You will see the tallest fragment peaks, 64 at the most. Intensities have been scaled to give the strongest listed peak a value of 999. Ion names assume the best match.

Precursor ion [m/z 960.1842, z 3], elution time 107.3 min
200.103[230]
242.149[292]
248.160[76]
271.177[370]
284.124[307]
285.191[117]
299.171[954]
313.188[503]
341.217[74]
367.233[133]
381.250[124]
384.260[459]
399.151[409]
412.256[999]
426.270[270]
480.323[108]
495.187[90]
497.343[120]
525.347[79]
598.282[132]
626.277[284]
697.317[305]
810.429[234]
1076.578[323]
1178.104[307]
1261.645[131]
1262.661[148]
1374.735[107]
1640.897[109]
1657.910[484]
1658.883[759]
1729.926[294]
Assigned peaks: 412.256 = b5 | 299.171 = internal-GAAV | 313.188 = b4 | 1657.910 = y16 | 384.260 = a5 | 399.151 = internal-PGED | 284.124 = internal-PGE | 242.149 = b3 | 810.429 = y7 | 200.103 = internal-GAA | 367.233 = internal-VIPG | 1261.645 = y12 | 381.250 = internal-AVIP | 497.343 = a6 | 285.191 = a4 | 1640.897 = y16-NH3 | 1374.735 = y13 | 525.347 = b6 | 248.160 = y2
Proposed peptide: IGAAVIPGEDGGIAPSVLGGSHLSIFNTTK - 90%
PTMs: none | Formula: C128H208N34O41 | Calculated monoisotopic mass: 2877.5236 Da | Precursor mass error: +2.5 ppm | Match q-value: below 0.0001 | From protein: Sugar ABC transporter substrate-binding protein (F6W70_13475, A0AAD3ZYE5) | Residues: 293-322 | Measured neutral mass: 2877.531 Da

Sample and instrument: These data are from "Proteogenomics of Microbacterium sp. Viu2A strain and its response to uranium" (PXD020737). The material is from Microbacterium sp. Recorded for this sample: strain: Viu2A. Digestion protease: trypsin. The instrument was Q Exactive HF.